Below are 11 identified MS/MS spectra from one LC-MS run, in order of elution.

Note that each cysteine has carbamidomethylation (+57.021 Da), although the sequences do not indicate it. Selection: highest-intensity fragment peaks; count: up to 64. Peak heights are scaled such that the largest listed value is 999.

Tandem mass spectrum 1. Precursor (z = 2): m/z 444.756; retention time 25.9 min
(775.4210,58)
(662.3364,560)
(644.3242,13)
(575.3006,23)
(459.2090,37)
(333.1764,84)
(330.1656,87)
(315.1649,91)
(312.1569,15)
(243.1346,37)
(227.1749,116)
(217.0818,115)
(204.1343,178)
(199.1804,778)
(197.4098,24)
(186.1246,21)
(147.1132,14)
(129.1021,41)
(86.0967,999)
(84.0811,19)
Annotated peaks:
84.0811 → K-NH3 immonium
86.0967 → L/I immonium
129.1021 → y1-H2O
147.1132 → y1
186.1246 → y2-H2O
199.1804 → a2
204.1343 → y2
217.0818 → internal SE
227.1749 → b2
243.1346 → internal EL
312.1569 → internal ISE-H2O
315.1649 → y3-H2O
330.1656 → internal ISE
333.1764 → y3
459.2090 → internal SELE
575.3006 → y5
644.3242 → y6-H2O
662.3364 → y6
775.4210 → y7
Plausible peptides:
#1 LISELEGK (99%)
Modifications: none | Calculated monoisotopic mass: 887.4964 Da

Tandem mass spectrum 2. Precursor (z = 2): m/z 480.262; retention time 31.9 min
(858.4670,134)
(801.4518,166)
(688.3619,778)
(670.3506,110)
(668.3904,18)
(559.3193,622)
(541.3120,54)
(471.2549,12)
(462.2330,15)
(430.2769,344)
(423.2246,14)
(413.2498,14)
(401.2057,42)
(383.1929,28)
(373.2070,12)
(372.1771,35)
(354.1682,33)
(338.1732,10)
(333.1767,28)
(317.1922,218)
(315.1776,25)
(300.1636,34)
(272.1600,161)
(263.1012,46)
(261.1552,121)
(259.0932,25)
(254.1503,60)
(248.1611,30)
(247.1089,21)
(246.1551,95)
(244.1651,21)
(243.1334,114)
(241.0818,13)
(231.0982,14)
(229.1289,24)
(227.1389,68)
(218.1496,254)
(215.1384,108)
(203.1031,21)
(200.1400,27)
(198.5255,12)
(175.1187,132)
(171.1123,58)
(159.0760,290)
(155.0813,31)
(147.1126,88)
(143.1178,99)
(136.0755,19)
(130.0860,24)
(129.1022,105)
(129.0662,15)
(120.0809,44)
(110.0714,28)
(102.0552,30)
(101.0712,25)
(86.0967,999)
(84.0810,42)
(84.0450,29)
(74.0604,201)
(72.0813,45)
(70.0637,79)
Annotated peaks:
74.0604 → a1
84.0450 → E-H2O immonium
86.0967 → L/I immonium
102.0552 → E immonium
143.1178 → internal GL-CO
159.0760 → b2
171.1123 → internal GL
175.1187 → y1
215.1384 → internal LE-CO
229.1289 → y2-NH3
231.0982 → internal EE-CO
241.0818 → internal EE-H2O
243.1334 → internal LE
244.1651 → a3
246.1551 → y2
254.1503 → b3-H2O
259.0932 → internal EE
272.1600 → b3
300.1636 → y3-NH3
317.1922 → y3
354.1682 → internal LEE-H2O
372.1771 → internal LEE
373.2070 → a4
383.1929 → b4-H2O
401.2057 → b4
413.2498 → y4-NH3
430.2769 → y4
471.2549 → precursor-H2O++
541.3120 → y5-H2O
559.3193 → y5
670.3506 → y6-H2O
688.3619 → y6
801.4518 → y7
858.4670 → y8
Plausible peptides:
#1 TGLEELAAR (99%)
Modifications: none | Calculated monoisotopic mass: 958.5084 Da

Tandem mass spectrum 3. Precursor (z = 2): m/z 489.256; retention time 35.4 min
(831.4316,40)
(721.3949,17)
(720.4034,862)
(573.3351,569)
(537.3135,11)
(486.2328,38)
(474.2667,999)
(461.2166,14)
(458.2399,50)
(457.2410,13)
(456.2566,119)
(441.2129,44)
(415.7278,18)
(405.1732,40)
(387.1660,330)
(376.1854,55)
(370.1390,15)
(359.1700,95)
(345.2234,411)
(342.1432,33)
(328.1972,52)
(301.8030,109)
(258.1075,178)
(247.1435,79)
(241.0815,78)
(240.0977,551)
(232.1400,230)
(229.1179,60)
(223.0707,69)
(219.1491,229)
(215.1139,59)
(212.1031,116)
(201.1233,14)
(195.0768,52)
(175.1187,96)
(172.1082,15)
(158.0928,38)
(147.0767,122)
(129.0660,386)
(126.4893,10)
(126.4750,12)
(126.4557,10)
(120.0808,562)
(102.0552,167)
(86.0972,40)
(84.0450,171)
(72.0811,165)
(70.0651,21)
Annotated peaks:
72.0811 → V immonium
84.0450 → E-H2O immonium
86.0972 → L/I immonium
102.0552 → a1
120.0808 → F immonium
158.0928 → y1-NH3
175.1187 → y1
201.1233 → internal VE-CO
215.1139 → y2-NH3
219.1491 → internal FV-CO
229.1179 → internal VE
232.1400 → y2
240.0977 → b2-H2O
241.0815 → b2-NH3
247.1435 → internal FV
258.1075 → b2
328.1972 → y3-NH3
345.2234 → y3
376.1854 → internal FVE
387.1660 → b3-H2O
405.1732 → b3
415.7278 → y7-H2O++
456.2566 → y4-H2O
457.2410 → y4-NH3
474.2667 → y4
486.2328 → b4-H2O
573.3351 → y5
720.4034 → y6
831.4316 → y7-NH3
Plausible peptides:
#1 EQFVELGR (99%)
Modifications: none | Calculated monoisotopic mass: 976.4978 Da

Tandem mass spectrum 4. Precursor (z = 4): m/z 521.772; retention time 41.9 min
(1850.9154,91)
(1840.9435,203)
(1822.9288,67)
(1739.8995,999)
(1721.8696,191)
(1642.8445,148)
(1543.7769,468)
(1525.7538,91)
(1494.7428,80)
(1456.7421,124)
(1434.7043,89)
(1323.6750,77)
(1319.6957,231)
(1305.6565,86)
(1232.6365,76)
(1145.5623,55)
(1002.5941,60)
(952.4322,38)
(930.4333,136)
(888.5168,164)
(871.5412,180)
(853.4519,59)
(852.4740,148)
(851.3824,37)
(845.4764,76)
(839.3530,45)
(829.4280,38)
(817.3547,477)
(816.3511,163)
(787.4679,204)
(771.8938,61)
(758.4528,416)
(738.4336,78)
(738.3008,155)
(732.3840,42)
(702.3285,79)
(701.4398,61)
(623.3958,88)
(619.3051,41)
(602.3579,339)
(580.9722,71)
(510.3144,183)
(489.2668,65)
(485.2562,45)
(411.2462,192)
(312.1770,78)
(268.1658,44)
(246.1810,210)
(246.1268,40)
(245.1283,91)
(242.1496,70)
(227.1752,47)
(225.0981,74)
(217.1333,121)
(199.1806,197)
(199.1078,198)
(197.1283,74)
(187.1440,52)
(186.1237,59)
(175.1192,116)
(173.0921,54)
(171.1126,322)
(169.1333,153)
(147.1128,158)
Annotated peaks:
147.1128 → y1
217.1333 → a2
245.1283 → b2
246.1810 → y2
489.2668 → y4
771.8938 → y14++
787.4679 → y7
888.5168 → y8
1525.7538 → y14-NH3
1721.8696 → y16-NH3
1822.9288 → y17-NH3
Plausible peptides:
#1 FPTPVSHSDDLTGKLNEVK (90%)
Modifications: none | Calculated monoisotopic mass: 2083.0586 Da
Probable co-eluting peptide: LQEDNLNDLVVHR (3+, m/z 522.27): y1 175.1192, b2 242.1496, y2 312.1770, y3 411.2462, y4 510.3144, y5 623.3958, y7 852.4740

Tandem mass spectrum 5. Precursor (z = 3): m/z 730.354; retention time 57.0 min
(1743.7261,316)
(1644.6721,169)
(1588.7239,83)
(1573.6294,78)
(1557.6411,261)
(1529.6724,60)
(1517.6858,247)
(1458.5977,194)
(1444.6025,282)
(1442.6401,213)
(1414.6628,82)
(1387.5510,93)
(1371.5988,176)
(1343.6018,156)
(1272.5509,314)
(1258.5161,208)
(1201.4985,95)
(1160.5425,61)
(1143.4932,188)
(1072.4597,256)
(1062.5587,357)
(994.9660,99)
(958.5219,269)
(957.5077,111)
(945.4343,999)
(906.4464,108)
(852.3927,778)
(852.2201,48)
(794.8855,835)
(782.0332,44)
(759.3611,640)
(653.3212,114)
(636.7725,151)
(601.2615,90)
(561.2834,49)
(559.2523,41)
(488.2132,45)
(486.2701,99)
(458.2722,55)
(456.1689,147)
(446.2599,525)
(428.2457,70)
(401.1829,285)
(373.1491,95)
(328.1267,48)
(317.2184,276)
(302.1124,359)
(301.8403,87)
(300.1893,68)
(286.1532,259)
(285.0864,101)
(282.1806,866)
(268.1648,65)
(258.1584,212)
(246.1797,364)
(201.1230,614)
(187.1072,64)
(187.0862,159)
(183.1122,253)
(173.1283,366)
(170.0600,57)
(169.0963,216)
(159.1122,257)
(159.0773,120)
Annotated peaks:
159.1122 → y3++
169.0963 → internal AP
173.1283 → a2
183.1122 → b2-H2O
187.1072 → internal SV
201.1230 → b2
246.1797 → y2
258.1584 → internal VW-CO
282.1806 → b3-H2O
286.1532 → internal VW
300.1893 → b3
302.1124 → internal WD
317.2184 → y3
373.1491 → internal WDA
401.1829 → internal VWD
428.2457 → y4-H2O
446.2599 → y4
456.1689 → internal PDQD
458.2722 → a4
486.2701 → b4
488.2132 → internal SVWD
561.2834 → y5
653.3212 → y11++
759.3611 → y13++
794.8855 → y14++
852.3927 → y15++
906.4464 → y8
945.4343 → y16++
994.9660 → y17++
1062.5587 → y9
1160.5425 → y10-NH3
Plausible peptides:
#1 LSVWDAPDQDRPTFDEAVK (99%)
Modifications: none | Calculated monoisotopic mass: 2188.0437 Da

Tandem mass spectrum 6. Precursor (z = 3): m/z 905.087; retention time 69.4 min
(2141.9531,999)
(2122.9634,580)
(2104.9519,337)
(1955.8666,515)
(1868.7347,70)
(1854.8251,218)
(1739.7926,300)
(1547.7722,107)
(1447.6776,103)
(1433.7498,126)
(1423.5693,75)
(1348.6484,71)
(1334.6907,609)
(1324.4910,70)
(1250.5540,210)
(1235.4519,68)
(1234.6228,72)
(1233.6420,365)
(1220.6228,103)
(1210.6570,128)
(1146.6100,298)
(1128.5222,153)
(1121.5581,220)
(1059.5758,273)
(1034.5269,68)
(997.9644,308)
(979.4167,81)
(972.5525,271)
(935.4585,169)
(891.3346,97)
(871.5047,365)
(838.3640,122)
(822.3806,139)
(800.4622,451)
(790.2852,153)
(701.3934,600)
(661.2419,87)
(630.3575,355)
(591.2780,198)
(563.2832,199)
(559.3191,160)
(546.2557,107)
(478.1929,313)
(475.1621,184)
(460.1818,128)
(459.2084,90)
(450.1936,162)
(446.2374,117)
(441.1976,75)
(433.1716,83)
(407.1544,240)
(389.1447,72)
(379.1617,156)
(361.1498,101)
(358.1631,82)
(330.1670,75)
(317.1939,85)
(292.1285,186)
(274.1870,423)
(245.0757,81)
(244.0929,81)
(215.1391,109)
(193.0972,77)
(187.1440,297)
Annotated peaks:
187.1440 → a2
215.1391 → b2
274.1870 → y2
330.1670 → b3
358.1631 → internal IDE
441.1976 → b4-H2O
459.2084 → b4
1739.7926 → y14
1854.8251 → y15
1955.8666 → y16
2141.9531 → y17
Plausible peptides:
#1 TIDELWTDYEFPQEEGNRTDVR (90%)
Modifications: none | Calculated monoisotopic mass: 2712.2304 Da

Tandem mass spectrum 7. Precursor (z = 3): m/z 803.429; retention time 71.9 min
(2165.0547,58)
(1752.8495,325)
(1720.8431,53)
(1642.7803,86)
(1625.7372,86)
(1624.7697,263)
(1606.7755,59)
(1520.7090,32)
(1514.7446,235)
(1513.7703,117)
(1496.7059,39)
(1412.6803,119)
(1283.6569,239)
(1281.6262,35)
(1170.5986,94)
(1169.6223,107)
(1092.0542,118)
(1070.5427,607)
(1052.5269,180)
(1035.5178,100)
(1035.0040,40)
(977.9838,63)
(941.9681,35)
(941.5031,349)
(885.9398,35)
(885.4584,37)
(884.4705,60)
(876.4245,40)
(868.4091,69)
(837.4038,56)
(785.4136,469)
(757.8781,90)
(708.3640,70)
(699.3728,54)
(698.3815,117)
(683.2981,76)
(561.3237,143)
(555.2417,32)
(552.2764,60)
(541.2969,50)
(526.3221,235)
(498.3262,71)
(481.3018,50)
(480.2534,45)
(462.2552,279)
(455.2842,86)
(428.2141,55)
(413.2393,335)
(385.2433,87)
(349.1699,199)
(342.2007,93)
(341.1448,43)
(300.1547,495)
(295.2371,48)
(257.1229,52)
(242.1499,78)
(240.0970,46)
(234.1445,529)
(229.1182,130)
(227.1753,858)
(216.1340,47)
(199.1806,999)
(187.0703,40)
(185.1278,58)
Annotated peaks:
185.1278 → internal AL
187.0703 → internal DA
199.1806 → a2
216.1340 → y2-H2O
227.1753 → b2
229.1182 → internal LD
234.1445 → y2
242.1499 → internal LQ
257.1229 → internal QQ
300.1547 → internal LDA
342.2007 → internal LLD
349.1699 → y3
413.2393 → internal LLDA
428.2141 → internal DALQ
455.2842 → b4
462.2552 → y4
498.3262 → a5
526.3221 → b5
561.3237 → y5
698.3815 → y6
785.4136 → y7
876.4245 → y16-H2O++
884.4705 → y8
941.5031 → y9
941.9681 → y17++
1035.0040 → y19++
1052.5269 → y10-H2O
1070.5427 → y10
1169.6223 → y11
1283.6569 → y12
1412.6803 → y13
1496.7059 → y14-NH3
1624.7697 → y15-NH3
1752.8495 → y16-NH3
2165.0547 → y20-NH3
Plausible peptides:
#1 LLLDALQQTENVEGVSHVIDSK (99%)
Modifications: none | Calculated monoisotopic mass: 2407.2595 Da

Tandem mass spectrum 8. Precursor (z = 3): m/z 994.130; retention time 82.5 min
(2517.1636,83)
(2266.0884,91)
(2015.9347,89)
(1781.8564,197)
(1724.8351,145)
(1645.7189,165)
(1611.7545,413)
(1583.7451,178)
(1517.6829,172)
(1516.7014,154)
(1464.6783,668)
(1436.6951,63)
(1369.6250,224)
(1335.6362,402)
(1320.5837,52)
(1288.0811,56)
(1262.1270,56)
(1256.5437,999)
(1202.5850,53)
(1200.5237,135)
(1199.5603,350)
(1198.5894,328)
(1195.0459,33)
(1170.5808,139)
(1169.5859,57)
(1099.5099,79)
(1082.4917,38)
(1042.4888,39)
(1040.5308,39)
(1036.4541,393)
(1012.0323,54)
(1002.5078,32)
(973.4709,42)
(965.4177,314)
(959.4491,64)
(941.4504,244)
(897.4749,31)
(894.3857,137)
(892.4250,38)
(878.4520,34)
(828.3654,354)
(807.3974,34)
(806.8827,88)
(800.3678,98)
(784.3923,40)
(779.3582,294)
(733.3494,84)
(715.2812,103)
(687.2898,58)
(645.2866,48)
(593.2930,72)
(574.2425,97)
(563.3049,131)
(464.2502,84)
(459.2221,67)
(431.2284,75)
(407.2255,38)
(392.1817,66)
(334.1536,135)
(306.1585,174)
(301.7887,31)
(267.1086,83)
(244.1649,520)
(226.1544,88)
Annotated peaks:
226.1544 → y2-H2O
244.1649 → y2
267.1086 → internal HE
306.1585 → a2
334.1536 → b2
407.2255 → y3
464.2502 → y4
593.2930 → y5
687.2898 → a5
715.2812 → b5
779.3582 → y7
800.3678 → a6
828.3654 → b6
894.3857 → y8
941.4504 → b7
965.4177 → y9
1036.4541 → y10
1042.4888 → b8
1099.5099 → b9
1198.5894 → b10
1256.5437 → y12
1335.6362 → b11
1369.6250 → y13
1436.6951 → a12
1464.6783 → b12
1516.7014 → y14
1611.7545 → b13
1645.7189 → y15
1724.8351 → b14
1781.8564 → b15
2015.9347 → b17
2266.0884 → y21
2517.1636 → b22
Plausible peptides:
#1 FWEDHLITGVHEFLGYAADGEEGYPK (99%)
Modifications: none | Calculated monoisotopic mass: 2979.3715 Da

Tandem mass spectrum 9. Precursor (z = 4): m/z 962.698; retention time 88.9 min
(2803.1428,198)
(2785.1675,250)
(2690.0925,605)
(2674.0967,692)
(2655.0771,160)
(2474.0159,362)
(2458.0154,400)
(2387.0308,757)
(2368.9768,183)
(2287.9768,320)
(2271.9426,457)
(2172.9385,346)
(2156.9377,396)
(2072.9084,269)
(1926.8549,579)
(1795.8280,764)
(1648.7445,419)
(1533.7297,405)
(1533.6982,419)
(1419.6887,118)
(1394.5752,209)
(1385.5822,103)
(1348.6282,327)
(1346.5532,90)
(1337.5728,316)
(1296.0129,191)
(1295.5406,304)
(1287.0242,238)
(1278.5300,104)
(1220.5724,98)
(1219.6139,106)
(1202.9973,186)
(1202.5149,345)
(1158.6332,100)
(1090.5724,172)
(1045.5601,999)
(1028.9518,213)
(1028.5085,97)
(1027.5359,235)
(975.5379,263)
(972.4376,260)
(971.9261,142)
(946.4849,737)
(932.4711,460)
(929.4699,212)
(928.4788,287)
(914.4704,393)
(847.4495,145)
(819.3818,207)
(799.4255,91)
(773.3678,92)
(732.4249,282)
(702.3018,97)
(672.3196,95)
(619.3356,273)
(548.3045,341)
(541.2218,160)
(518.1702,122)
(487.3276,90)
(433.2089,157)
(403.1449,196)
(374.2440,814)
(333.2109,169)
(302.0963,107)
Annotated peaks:
302.0963 → internal DAD
333.2109 → y3
374.2440 → b3
403.1449 → internal DGTE
433.2089 → internal FLGD
487.3276 → b4
548.3045 → y5
619.3356 → y6
732.4249 → y7
799.4255 → b8-H2O
847.4495 → y8
928.4788 → b9-H2O
946.4849 → b9
971.9261 → y17++
975.5379 → y9
1027.5359 → b10-H2O
1045.5601 → b10
1090.5724 → y10
1158.6332 → b11
1219.6139 → y11
1419.6887 → y13
1533.7297 → y14
1648.7445 → y15
1795.8280 → y16
2172.9385 → y19
2287.9768 → y20
2474.0159 → y22
2690.0925 → y24
2785.1675 → y25-H2O
Plausible peptides:
#1 IIFLGDGTEVLTDADDTEM[+15.9949]FDNAEEDKDLASQVSK (99%)
Modifications: oxidation on M19 | Calculated monoisotopic mass: 3846.7517 Da

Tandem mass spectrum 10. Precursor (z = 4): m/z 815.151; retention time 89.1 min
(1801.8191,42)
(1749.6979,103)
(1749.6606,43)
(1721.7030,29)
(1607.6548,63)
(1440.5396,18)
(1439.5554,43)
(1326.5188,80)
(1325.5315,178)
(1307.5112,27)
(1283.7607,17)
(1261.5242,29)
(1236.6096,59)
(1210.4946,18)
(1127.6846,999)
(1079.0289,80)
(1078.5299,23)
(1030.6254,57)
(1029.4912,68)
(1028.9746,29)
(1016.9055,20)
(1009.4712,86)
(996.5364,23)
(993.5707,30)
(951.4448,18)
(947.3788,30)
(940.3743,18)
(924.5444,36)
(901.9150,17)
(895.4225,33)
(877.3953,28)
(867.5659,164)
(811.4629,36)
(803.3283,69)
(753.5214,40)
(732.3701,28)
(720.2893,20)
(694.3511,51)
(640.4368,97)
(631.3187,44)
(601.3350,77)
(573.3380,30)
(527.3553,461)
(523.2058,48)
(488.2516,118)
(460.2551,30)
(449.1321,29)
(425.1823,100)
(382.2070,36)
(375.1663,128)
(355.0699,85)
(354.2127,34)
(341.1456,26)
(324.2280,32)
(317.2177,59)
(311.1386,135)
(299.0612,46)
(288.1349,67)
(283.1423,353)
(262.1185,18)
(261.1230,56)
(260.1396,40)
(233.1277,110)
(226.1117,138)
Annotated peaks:
233.1277 → internal PY-CO
261.1230 → internal PY
262.1185 → internal FN
283.1423 → a2
311.1386 → b2
317.2177 → y3
324.2280 → internal LLP
341.1456 → internal DPQ
375.1663 → internal PYN
382.2070 → internal PQGV
425.1823 → b3
449.1321 → internal M[+15.9949]GED
488.2516 → internal PYNL
523.2058 → internal PCGAH
527.3553 → y5
601.3350 → internal PYNLL
640.4368 → y6
753.5214 → y7
867.5659 → y8
947.3788 → b8
1030.6254 → y9
1127.6846 → y10
1283.7607 → y12
1721.7030 → a16
1749.6979 → b16
Plausible peptides:
#1 YFNPCGAHPSGIM[+15.9949]GEDPQGVPYNLLPLLGK (90%)
Modifications: oxidation on M13 | Calculated monoisotopic mass: 3256.5685 Da
Probable co-eluting peptide: LAAAVTNAGGLGVLGGINYTPDMLR (3+, m/z 815.43): y5 631.3187, y6 732.3701, y8 1009.4712, y11 1236.6096

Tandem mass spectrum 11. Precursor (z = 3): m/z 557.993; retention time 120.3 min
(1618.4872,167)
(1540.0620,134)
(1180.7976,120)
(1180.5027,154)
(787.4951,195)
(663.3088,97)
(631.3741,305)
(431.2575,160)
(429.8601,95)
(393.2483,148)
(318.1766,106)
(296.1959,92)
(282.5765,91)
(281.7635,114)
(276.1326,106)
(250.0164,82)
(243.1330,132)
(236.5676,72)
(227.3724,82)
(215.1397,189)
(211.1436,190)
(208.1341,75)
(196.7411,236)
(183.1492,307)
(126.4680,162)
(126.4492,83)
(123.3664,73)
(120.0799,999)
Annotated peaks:
120.0799 → F immonium
215.1397 → a2
243.1330 → b2
318.1766 → y3
431.2575 → y4
631.3741 → y6
Plausible peptides:
#1 LEPILSIFQSLLNGK (90%)
Modifications: none | Calculated monoisotopic mass: 1670.9607 Da

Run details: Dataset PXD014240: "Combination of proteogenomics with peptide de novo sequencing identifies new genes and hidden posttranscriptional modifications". Taxonomy: Sordaria macrospora. For digestion, trypsin was used.